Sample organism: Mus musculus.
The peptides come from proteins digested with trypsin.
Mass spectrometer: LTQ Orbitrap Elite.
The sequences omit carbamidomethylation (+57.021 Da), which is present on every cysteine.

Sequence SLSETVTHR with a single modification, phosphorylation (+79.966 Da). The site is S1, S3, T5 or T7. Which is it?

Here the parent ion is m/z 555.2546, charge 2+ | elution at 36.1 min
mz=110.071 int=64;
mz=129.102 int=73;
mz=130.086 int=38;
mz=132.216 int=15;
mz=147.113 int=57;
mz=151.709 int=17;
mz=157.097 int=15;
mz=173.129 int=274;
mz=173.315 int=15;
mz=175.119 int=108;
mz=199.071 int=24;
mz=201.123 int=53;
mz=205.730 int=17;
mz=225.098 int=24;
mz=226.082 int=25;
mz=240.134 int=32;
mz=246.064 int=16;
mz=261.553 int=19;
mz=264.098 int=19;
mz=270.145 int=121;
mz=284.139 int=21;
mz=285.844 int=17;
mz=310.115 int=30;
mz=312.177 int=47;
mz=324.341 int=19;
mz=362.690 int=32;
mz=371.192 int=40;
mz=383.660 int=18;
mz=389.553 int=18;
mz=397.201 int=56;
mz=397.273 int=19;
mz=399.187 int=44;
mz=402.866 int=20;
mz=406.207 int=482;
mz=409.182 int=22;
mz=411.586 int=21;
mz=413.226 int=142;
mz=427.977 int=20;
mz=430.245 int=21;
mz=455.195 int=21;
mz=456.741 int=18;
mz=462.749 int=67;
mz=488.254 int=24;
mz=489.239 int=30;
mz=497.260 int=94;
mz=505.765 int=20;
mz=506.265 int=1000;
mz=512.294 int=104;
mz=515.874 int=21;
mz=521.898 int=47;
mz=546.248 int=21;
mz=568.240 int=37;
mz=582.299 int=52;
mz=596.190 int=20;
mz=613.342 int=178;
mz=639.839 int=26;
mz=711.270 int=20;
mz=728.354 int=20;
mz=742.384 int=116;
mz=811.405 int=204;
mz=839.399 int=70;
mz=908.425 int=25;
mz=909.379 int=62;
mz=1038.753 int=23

The location is S3: SLS(ph)ETVTHR. There is a fit between b2 at 201.123, y7++ at 455.195 and y7 at 909.379 and S3, and none between b2 at 201.123, y7++ at 455.195 and y7 at 909.379 and S1. For y5 at 613.342 and y6 at 742.384, S3 gives a match and placement on T5 gives none. S3 fits y3 at 413.226, y5 at 613.342 and y6 at 742.384; the alternative, T7, fails to.

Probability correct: 0.99
Identified fragments: 110.071 = imm. H; 173.129 = a2; 175.119 = y1; 201.123 = b2; 270.145 = b3-H3PO4; 312.177 = y2; 362.690 = y6-H2O++; 399.187 = b4-H3PO4; 406.207 = y7-H3PO4++; 413.226 = y3; 455.195 = y7++; 462.749 = y8-H3PO4++; 506.265 = p-H3PO4++; 512.294 = y4; 546.248 = p-H2O++; 613.342 = y5; 742.384 = y6; 811.405 = y7-H3PO4; 909.379 = y7